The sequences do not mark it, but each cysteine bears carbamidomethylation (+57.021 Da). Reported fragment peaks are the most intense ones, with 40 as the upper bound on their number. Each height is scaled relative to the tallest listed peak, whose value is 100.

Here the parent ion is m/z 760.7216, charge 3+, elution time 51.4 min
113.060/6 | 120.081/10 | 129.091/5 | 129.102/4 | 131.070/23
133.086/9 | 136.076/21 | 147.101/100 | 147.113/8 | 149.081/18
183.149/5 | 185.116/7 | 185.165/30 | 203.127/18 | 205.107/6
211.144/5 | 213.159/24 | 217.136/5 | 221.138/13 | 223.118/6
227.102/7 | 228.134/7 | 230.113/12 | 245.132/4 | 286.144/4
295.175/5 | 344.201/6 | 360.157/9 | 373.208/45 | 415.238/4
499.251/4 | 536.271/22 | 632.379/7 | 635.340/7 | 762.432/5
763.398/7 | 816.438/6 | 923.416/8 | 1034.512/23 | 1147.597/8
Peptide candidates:
#1 VIMATYEDPLLGDVQVYPEK (99%)
Mods: none
Chemical formula: C104H162N22O33S
Calculated monoisotopic mass: 2279.1395 Da
Precursor error: +1.5 ppm
Share of listed intensity explained: 48%
Bond coverage: 11 of 19
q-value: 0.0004
Source protein: Elongation factor 2 (LOS1, Q9ASR1)
Organism: Arabidopsis thaliana
Termini: one end was not made by the enzyme
Order not shown by the fragments: V1-I2, T5-D8, P9-L10, G12-V14, P18-E19
Explained peaks:
113.060/6 (n/a) | 120.081/10 (n/a) | 129.091/5 (n/a) | 129.102/4 (y1-H2O) | 131.070/23 (n/a)
133.086/9 (n/a) | 136.076/21 (imm. Y) | 147.101/100 (n/a) | 147.113/8 (y1) | 149.081/18 (n/a)
183.149/5 (int PL-CO) | 185.116/7 (n/a) | 185.165/30 (a2) | 203.127/18 (n/a) | 205.107/6 (n/a)
211.144/5 (int PL) | 213.159/24 (b2) | 217.136/5 (int IM-CO) | 221.138/13 (n/a) | 223.118/6 (n/a)
227.102/7 (int PE) | 228.134/7 (int VQ) | 230.113/12 (n/a) | 245.132/4 (int IM) | 286.144/4 (n/a)
295.175/5 (n/a) | 344.201/6 (b3) | 360.157/9 (n/a) | 373.208/45 (y3) | 415.238/4 (b4)
499.251/4 (n/a) | 536.271/22 (y4) | 632.379/7 (n/a) | 635.340/7 (y5) | 762.432/5 (n/a)
763.398/7 (y6) | 816.438/6 (n/a) | 923.416/8 (b8) | 1034.512/23 (y9) | 1147.597/8 (y10)

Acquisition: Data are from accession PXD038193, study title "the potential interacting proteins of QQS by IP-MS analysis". Sampled organism(s): Arabidopsis thaliana. The sample: material: anthers; time: flower stage 12-15; genotype: QQS overexpression (35S:QQS-GFP); extract: anti-GFP immunoprecipitation. The digestion used trypsin. Fragmentation was carried out by HCD, with LTQ as the instrument.